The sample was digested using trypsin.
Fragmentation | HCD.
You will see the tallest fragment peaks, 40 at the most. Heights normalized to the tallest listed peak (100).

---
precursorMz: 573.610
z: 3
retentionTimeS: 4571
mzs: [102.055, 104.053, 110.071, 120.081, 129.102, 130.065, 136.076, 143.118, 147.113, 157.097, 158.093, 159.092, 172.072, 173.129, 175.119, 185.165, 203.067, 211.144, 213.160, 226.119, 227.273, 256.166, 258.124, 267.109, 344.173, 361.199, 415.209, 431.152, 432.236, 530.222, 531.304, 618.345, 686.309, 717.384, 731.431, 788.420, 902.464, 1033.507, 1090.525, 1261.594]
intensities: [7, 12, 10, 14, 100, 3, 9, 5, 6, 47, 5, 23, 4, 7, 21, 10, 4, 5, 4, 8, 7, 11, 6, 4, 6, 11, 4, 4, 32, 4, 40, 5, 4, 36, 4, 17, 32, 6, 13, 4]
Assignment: (+43.01)-IVSDGNGMNAWVAWR - probable, 85%; or something else - outside chance, 15%
PTMs: carbamylation on the N-terminus
Formula: C75H111N23O22S
Theoretical neutral mass: 1717.7995 Da
Bond coverage: 12 of 14
Peak annotations: y1 (175.119) | y2 (361.199) | y3 (432.236) | y4 (531.304) | y5 (717.384) | y6 (788.420) | y7 (902.464) | y8 (1033.507) | y9 (1090.525) | y11 (1261.594) | b1 (157.097) | b2 (256.166) | b7 (686.309) | y1-NH3 (158.093) | y2-NH3 (344.173) | y3-NH3 (415.209) | a1 (129.102) | internal-GN (172.072) | internal-SD (203.067) | internal-AW (258.124) | imm M (104.053) | imm W (159.092)